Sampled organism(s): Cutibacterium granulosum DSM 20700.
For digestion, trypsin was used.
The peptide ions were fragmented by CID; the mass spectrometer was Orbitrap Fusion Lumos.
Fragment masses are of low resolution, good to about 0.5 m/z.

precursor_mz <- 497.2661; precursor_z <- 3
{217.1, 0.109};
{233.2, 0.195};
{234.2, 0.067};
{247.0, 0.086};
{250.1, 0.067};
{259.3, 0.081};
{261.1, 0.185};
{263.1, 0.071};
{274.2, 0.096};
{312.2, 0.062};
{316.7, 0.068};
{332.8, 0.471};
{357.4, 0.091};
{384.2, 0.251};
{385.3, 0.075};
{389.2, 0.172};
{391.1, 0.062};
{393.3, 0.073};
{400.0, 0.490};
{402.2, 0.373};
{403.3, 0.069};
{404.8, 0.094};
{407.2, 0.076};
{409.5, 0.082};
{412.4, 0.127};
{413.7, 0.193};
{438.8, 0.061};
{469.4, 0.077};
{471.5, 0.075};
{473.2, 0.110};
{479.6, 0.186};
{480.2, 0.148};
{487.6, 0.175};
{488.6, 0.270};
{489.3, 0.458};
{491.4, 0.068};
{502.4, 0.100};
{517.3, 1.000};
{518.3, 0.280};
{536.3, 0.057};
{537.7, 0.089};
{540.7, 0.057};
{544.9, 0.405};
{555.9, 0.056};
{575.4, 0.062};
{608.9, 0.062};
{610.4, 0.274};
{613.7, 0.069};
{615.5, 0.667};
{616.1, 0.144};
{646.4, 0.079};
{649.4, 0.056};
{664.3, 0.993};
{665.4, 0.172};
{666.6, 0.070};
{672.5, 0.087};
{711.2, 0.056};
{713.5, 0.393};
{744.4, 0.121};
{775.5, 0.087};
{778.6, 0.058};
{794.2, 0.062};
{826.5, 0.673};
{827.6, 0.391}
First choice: FLVHSEIFDQVR (almost certain)
Modified residues: none
Molecular formula: C69H104N18O19
Mass error: +2.7 ppm
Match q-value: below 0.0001
Measured neutral mass: 1488.776 Da
Stretches of unproven order: F1-L2, V3-E6, V11-R12
Annotated peaks: 274.2 -> y(2) | 402.2 -> y(3) | 517.3 -> y(4) | 259.3 -> y(4)^2 | 664.3 -> y(5) | 332.8 -> y(5)^2 | 389.2 -> y(6)^2 | 615.5 -> y(10)^2 | 261.1 -> b(2) | 713.5 -> b(6) | 357.4 -> b(6)^2 | 826.5 -> b(7) | 413.7 -> b(7)^2 | 487.6 -> b(8)^2 | 544.9 -> b(9)^2 | 608.9 -> b(10)^2 | 646.4 -> y(5)-H2O | 649.4 -> b(11)-H2O^2 | 233.2 -> a(2) | 404.8 -> b(7)-H2O^2 or y(10)-H2O^3 | 403.3 -> y(3) iso1 | 518.3 -> y(4) iso1 | 665.4 -> y(5) iso1 | 827.6 -> b(7) iso1